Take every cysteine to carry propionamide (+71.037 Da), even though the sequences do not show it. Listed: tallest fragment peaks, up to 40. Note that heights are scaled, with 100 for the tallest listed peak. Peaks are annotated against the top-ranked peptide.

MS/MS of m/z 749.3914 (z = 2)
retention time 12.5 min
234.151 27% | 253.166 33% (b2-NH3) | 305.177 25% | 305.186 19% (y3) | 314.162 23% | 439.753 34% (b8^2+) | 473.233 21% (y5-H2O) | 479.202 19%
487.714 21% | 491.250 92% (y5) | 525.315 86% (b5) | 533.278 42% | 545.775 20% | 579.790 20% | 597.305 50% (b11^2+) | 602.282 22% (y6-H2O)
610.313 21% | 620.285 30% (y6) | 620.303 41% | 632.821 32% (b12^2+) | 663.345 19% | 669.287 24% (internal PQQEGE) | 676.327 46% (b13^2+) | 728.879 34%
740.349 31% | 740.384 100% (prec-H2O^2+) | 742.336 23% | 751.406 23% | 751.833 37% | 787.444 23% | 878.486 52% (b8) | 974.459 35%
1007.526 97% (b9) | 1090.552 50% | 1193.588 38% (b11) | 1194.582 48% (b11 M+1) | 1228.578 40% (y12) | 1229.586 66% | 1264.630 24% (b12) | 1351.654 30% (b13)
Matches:
1) LRPSAPQQEGEASK 0.99
Mods: none
Elemental formula: C62H104N20O23
Precursor error: +6.6 ppm
Matched intensity: 61%
Species: Homo sapiens
Specificity: one end was not made by the enzyme
Residues the ladder does not order: L1-R2, P3-A5, P6-Q8, G10-E11

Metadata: The biological source of the sample is Homo sapiens. Sample details: material: cerebral cortex; clinical group: chronic traumatic encephalopathy; extract: sarkosyl-insoluble fraction. The sample was digested using trypsin. Acquired on timsTOF Pro.